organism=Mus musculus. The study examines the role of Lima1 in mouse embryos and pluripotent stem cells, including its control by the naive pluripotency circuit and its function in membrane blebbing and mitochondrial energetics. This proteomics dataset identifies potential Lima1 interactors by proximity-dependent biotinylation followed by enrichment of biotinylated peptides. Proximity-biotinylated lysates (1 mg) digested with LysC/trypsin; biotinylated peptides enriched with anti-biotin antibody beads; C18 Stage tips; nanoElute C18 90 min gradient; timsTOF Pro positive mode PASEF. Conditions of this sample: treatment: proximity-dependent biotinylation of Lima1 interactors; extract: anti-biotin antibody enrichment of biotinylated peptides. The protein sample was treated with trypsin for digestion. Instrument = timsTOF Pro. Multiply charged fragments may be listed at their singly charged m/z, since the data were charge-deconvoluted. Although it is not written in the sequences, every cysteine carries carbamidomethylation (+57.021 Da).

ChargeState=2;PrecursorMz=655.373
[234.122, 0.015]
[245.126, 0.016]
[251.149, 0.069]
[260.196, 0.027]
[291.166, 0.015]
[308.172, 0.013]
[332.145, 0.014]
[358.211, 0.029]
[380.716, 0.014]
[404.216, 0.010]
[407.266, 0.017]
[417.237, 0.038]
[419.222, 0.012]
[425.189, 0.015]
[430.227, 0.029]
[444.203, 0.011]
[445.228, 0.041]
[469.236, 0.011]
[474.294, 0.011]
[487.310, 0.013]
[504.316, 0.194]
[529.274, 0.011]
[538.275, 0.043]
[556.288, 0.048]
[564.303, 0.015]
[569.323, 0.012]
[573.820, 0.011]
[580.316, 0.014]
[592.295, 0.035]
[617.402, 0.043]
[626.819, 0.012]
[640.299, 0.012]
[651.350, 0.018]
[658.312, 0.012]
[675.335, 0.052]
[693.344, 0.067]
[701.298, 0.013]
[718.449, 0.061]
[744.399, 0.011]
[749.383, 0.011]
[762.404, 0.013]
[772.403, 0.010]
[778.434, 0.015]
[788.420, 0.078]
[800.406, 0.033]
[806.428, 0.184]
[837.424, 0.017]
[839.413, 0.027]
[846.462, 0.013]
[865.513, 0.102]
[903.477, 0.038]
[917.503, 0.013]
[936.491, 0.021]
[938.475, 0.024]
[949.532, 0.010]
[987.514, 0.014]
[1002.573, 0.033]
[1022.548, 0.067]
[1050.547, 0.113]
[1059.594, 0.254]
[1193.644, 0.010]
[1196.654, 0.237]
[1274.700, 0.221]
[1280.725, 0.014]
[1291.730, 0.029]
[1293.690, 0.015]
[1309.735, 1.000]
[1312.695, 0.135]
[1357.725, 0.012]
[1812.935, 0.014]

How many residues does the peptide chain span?
Length: 11 residues.

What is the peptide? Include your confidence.
* LHGHFTLPFLK | 0.99

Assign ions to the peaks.
- 1309.74: prec
- 1059.59: y9
- 1196.65: y10
- 504.32: y4
- 806.43: b7
- 1050.55: b9
- 865.51: y7
- 788.42: b7-18
- 251.15: b2
- 1022.55: a9
- 693.34: b6
- 718.45: y6
- 675.34: b6-18
- 617.40: y5
- 445.23: b4
- 417.24: a4
- 903.48: b8
- 592.30: b5
- 1002.57: y8
- 358.21: int LPF
- 260.20: y2
- 407.27: y3
- 245.13: int PF
- 564.30: a5
- 778.43: a7
- 332.15: int HGH
- 308.17: b3